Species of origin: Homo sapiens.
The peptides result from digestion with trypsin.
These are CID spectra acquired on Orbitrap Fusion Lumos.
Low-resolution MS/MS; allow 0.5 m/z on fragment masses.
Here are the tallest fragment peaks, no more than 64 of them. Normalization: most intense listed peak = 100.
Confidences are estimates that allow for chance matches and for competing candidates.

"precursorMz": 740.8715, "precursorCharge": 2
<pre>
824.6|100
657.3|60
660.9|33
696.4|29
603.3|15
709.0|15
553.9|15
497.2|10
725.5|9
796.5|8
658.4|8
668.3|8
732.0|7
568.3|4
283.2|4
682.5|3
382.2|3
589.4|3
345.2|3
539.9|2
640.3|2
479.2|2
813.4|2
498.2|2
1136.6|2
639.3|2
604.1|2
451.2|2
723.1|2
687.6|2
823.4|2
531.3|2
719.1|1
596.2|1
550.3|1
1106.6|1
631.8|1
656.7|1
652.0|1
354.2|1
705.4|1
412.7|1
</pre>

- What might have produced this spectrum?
  [+229.1629]-DWHGVPGQVDAA
Est. probability: 99%

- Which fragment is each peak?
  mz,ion
824.6,b5
657.3,y7
660.9,b10(2+)
696.4,b11(2+)
603.3,b9(2+)
553.9,b8(2+)
725.5,b4
796.5,a5
658.4,y7 iso1
668.3,b3
732.0,prec-H2O(2+)
345.2,b1
813.4,y9
1136.6,y11
639.3,y7-H2O
1106.6,b8

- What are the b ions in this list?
  b1, b3, b4, b5, b8, b9, b10 and b11.

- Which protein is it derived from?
  Vitronectin (VTN, P04004), residues 338 to 349.

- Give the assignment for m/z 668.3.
  The annotation at m/z 668.3 is b3, which stands for the first 3 residues (DWH), charge 1+.